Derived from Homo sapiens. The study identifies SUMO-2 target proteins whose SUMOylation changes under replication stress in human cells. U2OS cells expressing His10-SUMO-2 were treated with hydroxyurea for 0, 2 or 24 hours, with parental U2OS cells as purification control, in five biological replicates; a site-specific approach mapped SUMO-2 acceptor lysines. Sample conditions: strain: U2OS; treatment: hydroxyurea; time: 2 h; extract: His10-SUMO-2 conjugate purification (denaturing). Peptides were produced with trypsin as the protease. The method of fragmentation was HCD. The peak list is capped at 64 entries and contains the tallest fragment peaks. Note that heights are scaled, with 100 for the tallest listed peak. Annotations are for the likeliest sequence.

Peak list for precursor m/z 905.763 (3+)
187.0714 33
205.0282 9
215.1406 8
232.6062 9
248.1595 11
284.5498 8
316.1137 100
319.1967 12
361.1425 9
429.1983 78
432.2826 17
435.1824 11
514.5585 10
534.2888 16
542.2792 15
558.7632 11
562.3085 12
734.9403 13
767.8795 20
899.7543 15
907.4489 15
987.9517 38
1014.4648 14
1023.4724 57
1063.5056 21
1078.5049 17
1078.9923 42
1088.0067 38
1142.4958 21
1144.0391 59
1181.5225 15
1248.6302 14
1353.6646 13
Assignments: {"y2 +TK": 248.1595, "y3 +A": 319.1967, "y4 +I": 432.2826, "y9": 1063.5056, "y13(2+)": 767.8795, "y17(2+)": 987.9517, "y18(2+) +A": 1023.4724, "y20(2+) +IQ": 1144.0391, "b2 +DA": 187.0714, "b3 +E": 316.1137, "b4 +L": 429.1983, "b5 +I": 542.2792, "b11": 1181.5225, "b20(2+)": 1142.4958, "y18-H2O(2+)": 1014.4648, "y19-H2O(2+)": 1078.5049, "y19-NH3(2+)": 1078.9923, "precursor-H2O(3+)": 899.7543}
Proposed peptide: DAELIQAGHMDSRLDELC(+57.02)NDIATK, probability 90%
Modifications: carbamidomethylation on C18
Calculated monoisotopic mass: 2714.2640 Da
Share of listed intensity explained: 75%
Bonds covered: 11 of 23